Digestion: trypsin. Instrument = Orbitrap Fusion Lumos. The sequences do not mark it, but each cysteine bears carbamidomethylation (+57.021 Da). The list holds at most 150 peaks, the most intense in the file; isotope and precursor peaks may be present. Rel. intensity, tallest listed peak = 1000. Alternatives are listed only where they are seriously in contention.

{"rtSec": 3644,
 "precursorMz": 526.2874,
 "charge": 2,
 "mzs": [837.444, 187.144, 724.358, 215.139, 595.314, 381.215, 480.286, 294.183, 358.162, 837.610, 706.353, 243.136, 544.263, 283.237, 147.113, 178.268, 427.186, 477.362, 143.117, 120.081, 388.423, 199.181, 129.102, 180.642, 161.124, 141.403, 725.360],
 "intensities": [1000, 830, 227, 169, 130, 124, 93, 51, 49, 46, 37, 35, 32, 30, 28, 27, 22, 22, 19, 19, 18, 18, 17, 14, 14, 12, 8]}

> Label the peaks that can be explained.
imm F: 120.08
y1-18: 129.10
y1: 147.11
a2: 187.14
b2: 215.14
internal LE: 243.14
y2: 294.18
internal LED: 358.16
y3: 381.22
y4: 480.29
y5: 595.31
y6-18: 706.35
y6: 724.36
y6 isotope: 725.36
y7: 837.44

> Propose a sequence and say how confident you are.
TILEDVSFK (99%)

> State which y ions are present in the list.
y1, y2, y3, y4, y5, y6 and y7.

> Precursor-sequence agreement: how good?
Compared with the calculated m/z (526.2871), the error amounts to +0.5 ppm.

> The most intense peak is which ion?
That peak, m/z 837.444, is y7: the last 7 residues (LEDVSFK), charge 1+.

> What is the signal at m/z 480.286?
m/z: 480.286 | Ion: y4 | Description: the last 4 residues (VSFK), charge 1+